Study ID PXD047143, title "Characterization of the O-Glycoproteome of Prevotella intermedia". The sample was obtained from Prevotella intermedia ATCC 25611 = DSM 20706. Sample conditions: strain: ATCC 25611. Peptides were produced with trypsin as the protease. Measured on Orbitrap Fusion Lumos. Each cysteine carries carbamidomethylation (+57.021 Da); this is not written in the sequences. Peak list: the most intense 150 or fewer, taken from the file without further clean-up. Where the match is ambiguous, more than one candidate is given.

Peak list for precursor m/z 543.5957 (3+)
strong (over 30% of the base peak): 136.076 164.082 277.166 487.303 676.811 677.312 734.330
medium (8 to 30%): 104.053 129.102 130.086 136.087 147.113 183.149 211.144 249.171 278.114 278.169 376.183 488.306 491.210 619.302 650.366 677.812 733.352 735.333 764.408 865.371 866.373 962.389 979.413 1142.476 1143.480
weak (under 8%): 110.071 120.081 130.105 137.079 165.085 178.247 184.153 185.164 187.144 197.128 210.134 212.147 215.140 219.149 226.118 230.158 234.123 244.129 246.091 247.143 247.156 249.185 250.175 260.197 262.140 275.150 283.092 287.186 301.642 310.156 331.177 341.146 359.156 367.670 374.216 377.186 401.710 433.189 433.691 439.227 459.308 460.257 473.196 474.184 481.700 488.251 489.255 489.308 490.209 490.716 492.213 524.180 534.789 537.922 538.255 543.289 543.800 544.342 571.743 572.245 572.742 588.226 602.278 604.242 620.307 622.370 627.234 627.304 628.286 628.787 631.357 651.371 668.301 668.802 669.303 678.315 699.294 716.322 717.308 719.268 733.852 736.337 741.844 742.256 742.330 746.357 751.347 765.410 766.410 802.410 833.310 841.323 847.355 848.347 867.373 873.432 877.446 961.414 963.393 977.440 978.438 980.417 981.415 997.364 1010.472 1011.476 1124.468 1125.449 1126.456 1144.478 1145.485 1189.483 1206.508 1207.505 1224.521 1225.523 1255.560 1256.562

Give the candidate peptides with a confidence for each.
1) [+26.0157]-HLPIYNMDKDNDK | 90%

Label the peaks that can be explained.
ion	m/z
Imm-M	104.053
Imm-H	110.071
y1-H2O	129.102
y1-NH3	130.086
y1-H2O isotope	130.105
Imm-Y	136.076
a1	136.087
Imm-Y isotope	137.079
y1	147.113
b1	164.082
b1 isotope	165.085
int(LP-CO)	183.149
int(LP-CO) isotope	184.153
int(LP)	211.144
int(LP) isotope	212.147
y2-H2O	244.129
int(NM)	246.091
a2	249.171
a2 isotope	250.175
y2	262.140
b2	277.166
int(YN)	278.114
b2 isotope	278.169
y5-NH3++	301.642
y5++	310.156
y3-NH3	359.156
y6++	367.670
b3	374.216
y3	376.183
y3 isotope	377.186
y7++	433.189
y7++ isotope	433.691
b7-H2O++	439.227
a4	459.308
y4-H2O	473.196
y4-NH3	474.184
y8-NH3++	481.700
b4	487.303
int(PIYN)	488.251
b4 isotope	488.306
int(PIYN) isotope	489.255
b4 2nd isotope	489.308
y8++	490.209
y4	491.210
y4 isotope	492.213
int(YNMD)	524.180
p-NH3+++	537.922
p-NH3+++ isotope	538.255
y9++	571.743
y9++ isotope	572.245
y9++ 2nd isotope	572.742
y5-NH3	602.278
y5	619.302
y5 isotope	620.307
a5	622.370
b10++	627.304
y10++	628.286
y10++ isotope	628.787
b5	650.366
b5 isotope	651.371
y11-NH3++	668.301
y11-NH3++ isotope	668.802
y11-NH3++ 2nd isotope	669.303
y11++	676.811
y11++ isotope	677.312
y11++ 2nd isotope	677.812
y11++ 3rd isotope	678.315
y6-H2O	716.322
y6-NH3	717.308
y12++	733.352
y12++ isotope	733.852
y6	734.330
y6 isotope	735.333
y6 2nd isotope	736.337
b12++	741.844
b6	764.408
b6 isotope	765.410
b6 2nd isotope	766.410
y7-H2O	847.355
y7-NH3	848.347
y7	865.371
y7 isotope	866.373
y7 2nd isotope	867.373
b7-H2O	877.446
y8-NH3	962.389
y8-NH3 isotope	963.393
y8	979.413
y8 isotope	980.417
y8 2nd isotope	981.415
b8	1010.472
b8 isotope	1011.476
y9-H2O	1124.468
y9-NH3	1125.449
y9-NH3 isotope	1126.456
y9	1142.476
y9 isotope	1143.480
y9 2nd isotope	1144.478
y9 3rd isotope	1145.485
y10	1255.560
y10 isotope	1256.562

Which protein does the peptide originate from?
DUF4595 domain-containing protein (CTM59_12480, A0A2M8TI63), residues 235 to 247; it is shared, with other genes numbering 7.

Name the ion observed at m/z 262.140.
Assignment for m/z 262.140: y2, i.e. the last 2 residues (DK), charge 1+.

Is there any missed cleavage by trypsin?
1, after K9.